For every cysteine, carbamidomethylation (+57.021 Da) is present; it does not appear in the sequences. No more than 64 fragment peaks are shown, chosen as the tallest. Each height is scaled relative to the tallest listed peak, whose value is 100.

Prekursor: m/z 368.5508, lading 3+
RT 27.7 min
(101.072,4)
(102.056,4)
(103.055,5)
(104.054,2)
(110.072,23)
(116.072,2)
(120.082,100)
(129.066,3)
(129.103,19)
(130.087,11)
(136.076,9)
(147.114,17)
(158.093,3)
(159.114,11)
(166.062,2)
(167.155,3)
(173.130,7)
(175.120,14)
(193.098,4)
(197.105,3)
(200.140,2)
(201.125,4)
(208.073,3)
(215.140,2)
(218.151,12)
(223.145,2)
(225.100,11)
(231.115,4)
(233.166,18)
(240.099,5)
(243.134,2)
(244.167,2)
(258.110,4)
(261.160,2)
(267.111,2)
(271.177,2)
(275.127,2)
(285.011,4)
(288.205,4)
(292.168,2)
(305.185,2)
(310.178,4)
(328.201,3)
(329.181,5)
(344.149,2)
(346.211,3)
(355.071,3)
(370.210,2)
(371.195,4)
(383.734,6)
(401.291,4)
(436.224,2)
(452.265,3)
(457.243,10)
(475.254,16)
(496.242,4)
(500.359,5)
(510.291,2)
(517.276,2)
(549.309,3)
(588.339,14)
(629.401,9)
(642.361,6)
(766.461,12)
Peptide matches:
1. LSHHEVLLR: 99%
Explained intensity: 22% | Cleavages seen: 7 of 8 | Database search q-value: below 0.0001 | From protein: Serine--tRNA ligase, cytoplasmic (SES1, Q9HGT6) | Observed mass: 1102.631 Da
Fragment assignments: 175.120 -> y(1); 288.205 -> y(2); 401.291 -> y(3); 500.359 -> y(4); 629.401 -> y(5); 766.461 -> y(6); 383.734 -> y(6)^2; 452.265 -> y(7)^2; 201.125 -> b(2); 158.093 -> y(1)-NH3; 271.177 -> y(2)-NH3; 173.130 -> a(2); 102.056 -> imm. E; 110.072 -> imm. H

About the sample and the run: Biological source: Candida albicans. Conditions of this sample: material: isolated mitochondria; extract: FASP trypsin digest. Protein digestion was performed with trypsin. Instrument: LTQ Orbitrap Elite, HCD.